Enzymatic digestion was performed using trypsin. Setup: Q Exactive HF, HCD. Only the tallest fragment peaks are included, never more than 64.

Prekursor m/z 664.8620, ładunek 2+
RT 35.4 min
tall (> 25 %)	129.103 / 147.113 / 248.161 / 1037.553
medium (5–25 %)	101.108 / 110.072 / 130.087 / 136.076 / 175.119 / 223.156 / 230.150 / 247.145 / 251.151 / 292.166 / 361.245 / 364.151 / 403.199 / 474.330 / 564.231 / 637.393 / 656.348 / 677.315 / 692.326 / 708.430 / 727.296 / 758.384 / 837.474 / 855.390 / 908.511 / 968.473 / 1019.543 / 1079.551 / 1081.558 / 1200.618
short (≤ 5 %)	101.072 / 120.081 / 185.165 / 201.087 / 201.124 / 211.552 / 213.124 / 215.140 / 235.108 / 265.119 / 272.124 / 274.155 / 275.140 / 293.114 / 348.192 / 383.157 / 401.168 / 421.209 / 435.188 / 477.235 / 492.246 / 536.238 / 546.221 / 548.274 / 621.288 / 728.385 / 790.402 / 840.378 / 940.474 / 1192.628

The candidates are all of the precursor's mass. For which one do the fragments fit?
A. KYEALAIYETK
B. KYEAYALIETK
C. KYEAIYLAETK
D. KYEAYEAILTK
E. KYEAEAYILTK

The answer is KYEAEAYILTK, option E.

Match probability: 99%
Fragment assignments: 129.103 = y1-H2O; 248.161 = y2; 1037.553 = y9; 147.113 = y1; 136.076 = Y immonium; 1200.618 = y10; 361.245 = y3; 968.473 = b8; 855.390 = b7; 908.511 = y8; 130.087 = y1-NH3; 101.108 = a1; 474.330 = y4; 230.150 = y2-H2O; 292.166 = b2; 708.430 = y6; 1081.558 = b9; 692.326 = b6; 364.151 = internal YEA; 837.474 = y7; 656.348 = p-NH3^2; 1019.543 = y9-H2O; 637.393 = y5; 403.199 = b3-H2O; 435.188 = internal AEAY; 293.114 = internal YE; 275.140 = b2-NH3; 274.155 = b2-H2O; 421.209 = b3; 348.192 = internal AYI; 621.288 = b5; 201.087 = internal EA; 215.140 = internal LT; 265.119 = internal YE-CO; 477.235 = internal EAYI; 272.124 = internal AEA; 401.168 = internal EAEA; 235.108 = internal AY; 940.474 = a8; 492.246 = b4